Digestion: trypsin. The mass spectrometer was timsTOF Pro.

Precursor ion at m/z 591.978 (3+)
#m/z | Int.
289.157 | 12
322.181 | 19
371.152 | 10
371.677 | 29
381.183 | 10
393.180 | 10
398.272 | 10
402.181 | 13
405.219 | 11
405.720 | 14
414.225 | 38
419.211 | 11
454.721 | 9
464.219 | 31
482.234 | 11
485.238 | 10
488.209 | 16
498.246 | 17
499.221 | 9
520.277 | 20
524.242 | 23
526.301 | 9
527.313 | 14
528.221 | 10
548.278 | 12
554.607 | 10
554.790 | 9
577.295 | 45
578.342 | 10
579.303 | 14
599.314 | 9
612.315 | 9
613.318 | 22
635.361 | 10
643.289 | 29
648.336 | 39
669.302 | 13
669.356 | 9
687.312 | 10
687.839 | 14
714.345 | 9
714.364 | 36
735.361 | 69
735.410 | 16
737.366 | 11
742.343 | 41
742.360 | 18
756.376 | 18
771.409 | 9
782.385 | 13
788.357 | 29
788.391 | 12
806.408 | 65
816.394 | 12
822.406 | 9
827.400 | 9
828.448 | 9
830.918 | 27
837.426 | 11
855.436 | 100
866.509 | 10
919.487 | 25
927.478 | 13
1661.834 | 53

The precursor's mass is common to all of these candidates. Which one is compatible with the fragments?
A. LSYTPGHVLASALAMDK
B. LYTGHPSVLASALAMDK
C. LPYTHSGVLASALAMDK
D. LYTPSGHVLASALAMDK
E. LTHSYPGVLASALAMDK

Choose C, LPYTHSGVLASALAMDK. Matched b and y ions per candidate: 13 for A, 13 for B, 15 for C, 13 for D and 13 for E.

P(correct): 0.99
What each peak is:
289.157 → y5++
393.180 → y3+
419.211 → b8-H2O++
464.219 → y4+
520.277 → b10++
554.790 → b11-H2O++
577.295 → y5+
599.314 → b12++
612.315 → b5+
648.336 → y6+
735.361 → y7+
756.376 → b7+
782.385 → y15++
788.391 → y8-H2O+
806.408 → y8+
822.406 → y16-NH3++
830.918 → y16++
837.426 → b8-H2O+
855.436 → b8+
919.487 → y9+